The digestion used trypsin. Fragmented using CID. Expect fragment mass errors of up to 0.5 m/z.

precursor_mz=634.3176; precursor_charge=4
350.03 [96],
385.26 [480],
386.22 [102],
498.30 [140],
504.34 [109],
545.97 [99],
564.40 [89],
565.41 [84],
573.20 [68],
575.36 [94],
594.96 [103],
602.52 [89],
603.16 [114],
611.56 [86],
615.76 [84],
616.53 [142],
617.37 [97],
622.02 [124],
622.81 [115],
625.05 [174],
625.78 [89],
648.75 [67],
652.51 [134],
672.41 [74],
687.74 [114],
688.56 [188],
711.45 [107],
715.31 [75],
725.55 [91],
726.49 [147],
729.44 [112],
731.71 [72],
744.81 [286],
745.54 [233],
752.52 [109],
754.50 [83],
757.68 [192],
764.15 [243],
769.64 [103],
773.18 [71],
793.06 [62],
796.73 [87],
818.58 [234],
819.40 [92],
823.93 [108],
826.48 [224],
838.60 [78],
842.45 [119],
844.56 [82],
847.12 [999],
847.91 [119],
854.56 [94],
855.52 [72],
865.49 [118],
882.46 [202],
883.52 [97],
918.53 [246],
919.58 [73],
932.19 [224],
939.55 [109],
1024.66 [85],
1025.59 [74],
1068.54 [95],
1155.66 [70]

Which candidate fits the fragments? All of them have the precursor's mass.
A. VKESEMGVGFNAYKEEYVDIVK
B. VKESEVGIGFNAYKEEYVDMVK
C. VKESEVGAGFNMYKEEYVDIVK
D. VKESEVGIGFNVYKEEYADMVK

Select B (VKESEVGIGFNAYKEEYVDMVK).

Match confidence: 99%
Assignments: y6 754.50, y10++ 652.51, y11++ 687.74, y12++ 744.81, y13++ 818.58, y14++ 847.12, y16++ 932.19, b5 573.20, b6 672.41, b7 729.44, b8 842.45, b12++ 616.53, b15++ 826.48, b7-H2O 711.45